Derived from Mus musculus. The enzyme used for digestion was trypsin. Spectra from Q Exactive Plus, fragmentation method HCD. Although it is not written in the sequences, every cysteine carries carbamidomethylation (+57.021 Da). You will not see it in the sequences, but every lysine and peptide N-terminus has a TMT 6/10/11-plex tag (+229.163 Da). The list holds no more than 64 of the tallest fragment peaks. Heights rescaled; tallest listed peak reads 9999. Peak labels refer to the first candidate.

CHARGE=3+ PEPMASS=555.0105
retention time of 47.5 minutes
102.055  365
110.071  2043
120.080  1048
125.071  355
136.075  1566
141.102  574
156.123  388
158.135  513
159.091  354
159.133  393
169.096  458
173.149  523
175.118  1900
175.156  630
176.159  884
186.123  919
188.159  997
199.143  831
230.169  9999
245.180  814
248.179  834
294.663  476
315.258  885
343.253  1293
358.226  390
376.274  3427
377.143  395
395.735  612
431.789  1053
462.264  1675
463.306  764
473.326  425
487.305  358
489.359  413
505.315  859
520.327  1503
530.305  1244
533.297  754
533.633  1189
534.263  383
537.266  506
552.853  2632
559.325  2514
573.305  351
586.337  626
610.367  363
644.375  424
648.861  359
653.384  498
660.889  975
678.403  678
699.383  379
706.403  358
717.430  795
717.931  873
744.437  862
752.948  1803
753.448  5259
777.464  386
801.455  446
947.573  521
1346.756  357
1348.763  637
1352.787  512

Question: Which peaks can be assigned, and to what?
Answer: 376.274 y1+, 505.315 y2+, 431.789 y3++, 552.853 y5++, 610.367 y6++, 660.889 y7++, 343.253 b1+, 559.325 b3+, 801.455 b5+, 644.375 b7++, 487.305 y2-H2O+, 315.258 a1+, 102.055 imm E, 230.169 tag ion

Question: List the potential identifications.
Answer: LTDLEKEK
Conf.: 0.99

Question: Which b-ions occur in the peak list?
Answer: b1, b3, b5 and b7.

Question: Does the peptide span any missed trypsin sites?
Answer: n = 1; after K6.